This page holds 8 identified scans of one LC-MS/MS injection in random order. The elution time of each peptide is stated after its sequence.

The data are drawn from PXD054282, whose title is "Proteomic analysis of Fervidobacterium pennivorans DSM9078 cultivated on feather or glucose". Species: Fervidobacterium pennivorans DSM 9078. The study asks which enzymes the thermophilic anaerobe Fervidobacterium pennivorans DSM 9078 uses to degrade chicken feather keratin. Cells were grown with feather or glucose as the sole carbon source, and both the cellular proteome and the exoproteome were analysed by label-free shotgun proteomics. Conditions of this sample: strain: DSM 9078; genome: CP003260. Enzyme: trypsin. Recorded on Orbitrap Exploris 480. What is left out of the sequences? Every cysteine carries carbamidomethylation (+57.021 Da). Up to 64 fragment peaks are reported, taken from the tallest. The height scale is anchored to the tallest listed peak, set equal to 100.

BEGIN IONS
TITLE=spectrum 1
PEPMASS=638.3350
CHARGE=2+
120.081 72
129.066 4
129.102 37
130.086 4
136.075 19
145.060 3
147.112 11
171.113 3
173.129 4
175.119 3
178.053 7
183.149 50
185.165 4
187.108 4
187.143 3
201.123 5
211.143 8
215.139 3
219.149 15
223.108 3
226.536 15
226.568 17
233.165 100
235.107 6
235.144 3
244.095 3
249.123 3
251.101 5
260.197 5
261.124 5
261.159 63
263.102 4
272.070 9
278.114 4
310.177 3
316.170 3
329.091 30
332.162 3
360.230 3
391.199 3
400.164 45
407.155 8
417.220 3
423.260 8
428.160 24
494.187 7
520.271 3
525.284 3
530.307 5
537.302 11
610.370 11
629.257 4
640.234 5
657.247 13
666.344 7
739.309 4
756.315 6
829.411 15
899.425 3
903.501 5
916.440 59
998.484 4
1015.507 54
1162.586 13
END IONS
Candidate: IFVSYENYIK
Posterior probability: 0.99
Also possible: none close
Assigned peaks: a(2) 233.165; Imm-F 120.081; b(2) 261.159; y(7) 916.440; y(8) 1015.507; y(1)-H2O 129.102; Imm-Y 136.075; y(6) 829.411; y(9) 1162.586; y(1) 147.112; y(4) 537.302; internal-YEN 407.155; y(3) 423.260; internal-SYEN 494.187; y(5) 666.344; y(2) 260.197; internal-SY 251.101; y(1)-NH3 130.086; internal-NY 278.114; y(8)-NH3 998.484; internal-VS 187.108; internal-SY-CO 223.108; b(3) 360.230; internal-NYI 391.199; internal-EN 244.095; y(4)-NH3 520.271
Recorded at 70.1 min

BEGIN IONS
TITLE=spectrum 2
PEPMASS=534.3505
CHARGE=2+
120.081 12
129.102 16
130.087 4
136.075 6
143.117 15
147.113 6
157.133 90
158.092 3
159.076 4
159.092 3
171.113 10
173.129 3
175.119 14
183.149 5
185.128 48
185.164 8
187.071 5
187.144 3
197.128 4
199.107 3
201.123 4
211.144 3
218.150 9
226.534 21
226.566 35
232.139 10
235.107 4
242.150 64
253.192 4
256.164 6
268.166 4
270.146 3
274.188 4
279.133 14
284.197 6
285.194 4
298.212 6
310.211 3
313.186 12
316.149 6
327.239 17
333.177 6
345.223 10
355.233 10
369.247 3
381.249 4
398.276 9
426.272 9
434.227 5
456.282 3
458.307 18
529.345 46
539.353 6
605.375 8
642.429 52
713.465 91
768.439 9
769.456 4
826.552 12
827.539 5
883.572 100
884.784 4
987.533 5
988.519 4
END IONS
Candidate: ALGLALALLGR
Posterior probability: 0.99
Also possible: none close
Assigned peaks: y(9) 883.572; y(7) 713.465; a(2) 157.133; b(3) 242.150; y(6) 642.429; b(2) 185.128; y(5) 529.345; y(4) 458.307; a(4) 327.239; internal-LG-CO 143.117; y(1) 175.119; y(8) 826.552; b(4) 355.233; y(2) 232.139; y(3) 345.223; internal-LG 171.113; a(5) 398.276; b(5) 426.272; b(6) 539.353; internal-ALA 256.164; internal-LAL 298.212; internal-LGL 284.197; y(1)-NH3 158.092; internal-LALA 369.247
Recorded at 94.1 min

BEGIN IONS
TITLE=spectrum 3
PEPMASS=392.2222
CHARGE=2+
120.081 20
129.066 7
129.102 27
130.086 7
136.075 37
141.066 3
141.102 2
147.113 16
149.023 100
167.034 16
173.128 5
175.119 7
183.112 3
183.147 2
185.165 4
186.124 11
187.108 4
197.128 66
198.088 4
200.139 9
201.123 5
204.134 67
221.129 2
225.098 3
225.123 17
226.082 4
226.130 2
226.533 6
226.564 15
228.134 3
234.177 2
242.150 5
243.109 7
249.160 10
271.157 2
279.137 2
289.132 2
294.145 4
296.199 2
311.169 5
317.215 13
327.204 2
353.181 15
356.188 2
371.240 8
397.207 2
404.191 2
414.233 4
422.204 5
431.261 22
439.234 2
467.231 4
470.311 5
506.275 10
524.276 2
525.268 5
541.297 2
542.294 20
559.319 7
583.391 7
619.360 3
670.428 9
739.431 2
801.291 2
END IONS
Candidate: [-17.0265]-QLQNIGK
Posterior probability: 0.99
Also possible: none close
Assigned peaks: y(2) 204.134; a(2) 197.128; y(1)-H2O 129.102; y(4) 431.261; y(5)-NH3 542.294; b(2) 225.123; y(1) 147.113; b(3) 353.181; y(3) 317.215; y(2)-H2O 186.124; y(5) 559.319; y(1)-NH3 130.086; y(4)-NH3 414.233; y(2)-NH3 187.108
Recorded at 49.6 min

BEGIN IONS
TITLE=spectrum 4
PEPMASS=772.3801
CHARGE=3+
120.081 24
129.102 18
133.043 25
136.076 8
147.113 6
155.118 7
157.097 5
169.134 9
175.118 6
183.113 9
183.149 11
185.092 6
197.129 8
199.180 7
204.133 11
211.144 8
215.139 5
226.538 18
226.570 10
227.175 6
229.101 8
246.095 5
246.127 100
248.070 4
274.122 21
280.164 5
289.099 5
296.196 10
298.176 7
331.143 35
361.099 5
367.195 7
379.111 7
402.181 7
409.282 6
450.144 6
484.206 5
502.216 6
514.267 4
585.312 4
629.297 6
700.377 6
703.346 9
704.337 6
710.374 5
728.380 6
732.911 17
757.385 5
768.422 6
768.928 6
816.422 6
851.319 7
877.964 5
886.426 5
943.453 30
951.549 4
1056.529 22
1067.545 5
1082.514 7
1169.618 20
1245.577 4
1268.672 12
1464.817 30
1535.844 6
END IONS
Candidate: CLGACSMAPVVLIGEKDFYGK
Posterior probability: 0.99
Also possible: none close
Assigned peaks: a(2) 246.127; b(3) 331.143; y(8) 943.453; y(13) 1464.817; a(1) 133.043; Imm-F 120.081; y(9) 1056.529; b(2) 274.122; y(10) 1169.618; y(1)-H2O 129.102; y(13)++ 732.911; y(11) 1268.672; y(2) 204.133; internal-PVV 296.196; internal-PV-CO 169.134; Imm-Y 136.076; internal-PV 197.129; b(4) 402.181; b(8) 851.319; internal-LI-CO 199.180; internal-CSM 379.111; y(3) 367.195; y(1) 147.113; internal-LI 227.175; internal-PVVL 409.282; y(5) 629.297; y(14) 1535.844; y(14)++ iso1 768.928; internal-ACSM 450.144; y(14)++ 768.422; y(6) 757.385; y(7) 886.426; internal-CSM-H2O 361.099; y(4) 514.267; internal-CS 248.070; y(10)++ 585.312
Recorded at 84.5 min

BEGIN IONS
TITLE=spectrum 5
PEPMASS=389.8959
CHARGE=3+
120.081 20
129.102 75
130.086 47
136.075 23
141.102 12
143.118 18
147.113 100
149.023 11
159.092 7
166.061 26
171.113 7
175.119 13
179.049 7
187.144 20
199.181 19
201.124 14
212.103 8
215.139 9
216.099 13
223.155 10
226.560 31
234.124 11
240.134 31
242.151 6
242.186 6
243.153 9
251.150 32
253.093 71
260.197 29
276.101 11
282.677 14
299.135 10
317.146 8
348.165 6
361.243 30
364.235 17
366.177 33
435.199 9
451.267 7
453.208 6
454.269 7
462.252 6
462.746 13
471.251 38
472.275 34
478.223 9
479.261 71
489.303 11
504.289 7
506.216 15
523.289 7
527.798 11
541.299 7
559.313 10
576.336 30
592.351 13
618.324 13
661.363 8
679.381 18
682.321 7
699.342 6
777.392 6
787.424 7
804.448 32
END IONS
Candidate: LIHDISQTLK
Posterior probability: 0.99
Also possible: none close
Assigned peaks: y(1) 147.113; y(1)-H2O 129.102; internal-HD 253.093; b(4) 479.261; y(1)-NH3 130.086; y(8)++ 471.251; y(4)-NH3 472.275; internal-IHD 366.177; internal-IH 251.150; y(7) 804.448; b(4)++ 240.134; y(5) 576.336; y(3) 361.243; y(2) 260.197; internal-TL-CO 187.144; a(2) 199.181; b(6) 679.381; b(3) 364.235; internal-IS 201.124; y(8)-NH3++ 462.746; b(5) 592.351; internal-SQ 216.099; y(4) 489.303; y(9)++ 527.798; y(5)-NH3 559.313; internal-IH-CO 223.155; internal-SQT-H2O 299.135; internal-TL 215.139; b(6)-H2O 661.363; internal-SQT 317.146; y(7)-NH3 787.424; a(4) 451.267; y(8)-H2O++ 462.252; internal-HDIS 453.208; y(2)-H2O 242.186
Recorded at 37.3 min

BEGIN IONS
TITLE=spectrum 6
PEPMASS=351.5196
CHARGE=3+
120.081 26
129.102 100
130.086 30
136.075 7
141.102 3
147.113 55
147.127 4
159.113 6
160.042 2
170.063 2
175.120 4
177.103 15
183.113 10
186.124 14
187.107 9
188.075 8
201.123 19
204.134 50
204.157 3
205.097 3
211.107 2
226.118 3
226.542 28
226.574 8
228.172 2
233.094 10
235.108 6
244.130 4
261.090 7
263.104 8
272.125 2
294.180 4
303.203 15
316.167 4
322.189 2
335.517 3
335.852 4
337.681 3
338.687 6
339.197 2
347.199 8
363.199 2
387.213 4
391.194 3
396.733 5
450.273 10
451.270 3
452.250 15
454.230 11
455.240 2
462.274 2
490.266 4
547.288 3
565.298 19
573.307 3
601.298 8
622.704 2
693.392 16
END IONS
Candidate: MEVKDFVGK
Posterior probability: 0.99
Also possible: none close
Assigned peaks: y(1)-H2O 129.102; y(1) 147.113; y(2) 204.134; y(1)-NH3 130.086; Imm-F 120.081; y(5) 565.298; y(6) 693.392; y(8)-H2O++ 452.250; y(3) 303.203; y(2)-H2O 186.124; a(2) 233.094; y(4) 450.273; y(2)-NH3 187.107; internal-DF 263.104; y(6)++ 347.199; b(2) 261.090; internal-DF-CO 235.108; y(6)-NH3++ 338.687; y(7)++ 396.733; internal-KD 244.130; internal-VKDF 490.266; y(5)-H2O 547.288; internal-KDF 391.194; internal-VK 228.172
Recorded at 39.4 min

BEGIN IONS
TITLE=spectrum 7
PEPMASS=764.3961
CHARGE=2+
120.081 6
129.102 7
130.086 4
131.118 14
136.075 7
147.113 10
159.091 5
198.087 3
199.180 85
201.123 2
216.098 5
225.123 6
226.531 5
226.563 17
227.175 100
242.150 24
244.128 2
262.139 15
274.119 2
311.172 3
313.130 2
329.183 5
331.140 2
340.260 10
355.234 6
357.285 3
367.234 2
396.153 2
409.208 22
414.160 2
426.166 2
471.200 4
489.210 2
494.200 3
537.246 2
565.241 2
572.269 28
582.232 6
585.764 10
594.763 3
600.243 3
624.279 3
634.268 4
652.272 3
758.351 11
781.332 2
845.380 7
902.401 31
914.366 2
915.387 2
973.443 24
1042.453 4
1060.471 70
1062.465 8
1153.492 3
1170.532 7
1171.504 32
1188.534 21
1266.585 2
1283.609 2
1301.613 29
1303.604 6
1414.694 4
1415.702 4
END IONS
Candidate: ILLQSAGSWYFDK
Posterior probability: 0.99
Also possible: none close
Assigned peaks: b(2) 227.175; a(2) 199.180; y(9) 1060.471; y(10)-NH3 1171.504; y(7) 902.401; y(11) 1301.613; y(4) 572.269; y(8) 973.443; internal-LQ 242.150; y(3) 409.208; y(10) 1188.534; y(2) 262.139; y(5) 758.351; y(1) 147.113; y(10)-H2O++ 585.764; b(3) 340.260; y(6) 845.380; Imm-Y 136.075; y(1)-H2O 129.102; Imm-F 120.081; internal-LLQ 355.234; internal-LQS 329.183; internal-QS 216.098; Imm-W 159.091; y(12) iso1 1415.702; y(9)-H2O 1042.453; y(12) 1414.694; y(1)-NH3 130.086; internal-GSWY 494.200; internal-QS-H2O 198.087; internal-LQS-H2O 311.172; y(10)++ 594.763; internal-SW 274.119; internal-GSW 331.140; y(11)-H2O 1283.609; internal-GSW-H2O 313.130; internal-YFD 426.166; y(2)-H2O 244.128
Recorded at 83.2 min

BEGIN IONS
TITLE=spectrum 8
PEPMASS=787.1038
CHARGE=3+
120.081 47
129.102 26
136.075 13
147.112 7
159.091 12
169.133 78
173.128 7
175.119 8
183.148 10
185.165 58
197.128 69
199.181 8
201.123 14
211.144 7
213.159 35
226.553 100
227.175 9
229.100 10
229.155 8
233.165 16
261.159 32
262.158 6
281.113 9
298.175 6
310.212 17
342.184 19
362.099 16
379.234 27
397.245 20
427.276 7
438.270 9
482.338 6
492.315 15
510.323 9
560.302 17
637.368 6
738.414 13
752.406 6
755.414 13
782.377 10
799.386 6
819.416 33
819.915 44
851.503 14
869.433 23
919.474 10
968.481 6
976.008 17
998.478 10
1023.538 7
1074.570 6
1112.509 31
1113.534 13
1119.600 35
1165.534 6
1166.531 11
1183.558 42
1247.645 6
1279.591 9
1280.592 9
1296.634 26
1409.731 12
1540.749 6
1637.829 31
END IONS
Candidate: IVPVISLPMLLANESNTEYKK
Posterior probability: 0.99
Also possible: none close
Assigned peaks: a(2) 185.165; y(14)++ iso1 819.915; y(10) 1183.558; b(2) 213.159; y(14)++ 819.416; y(14) 1637.829; y(9) 1112.509; y(1)-H2O 129.102; y(11) 1296.634; y(7) 869.433; internal-PVIS 397.245; internal-LPM 342.184; b(3) 310.212; y(17)++ 976.008; Imm-Y 136.075; y(12) 1409.731; y(10)-NH3 1166.531; y(8) 998.478; y(16)++ 919.474; y(3) 438.270; y(1) 147.112; y(13) 1540.749; y(10)-H2O 1165.534; internal-SLP 298.175
Recorded at 95.7 min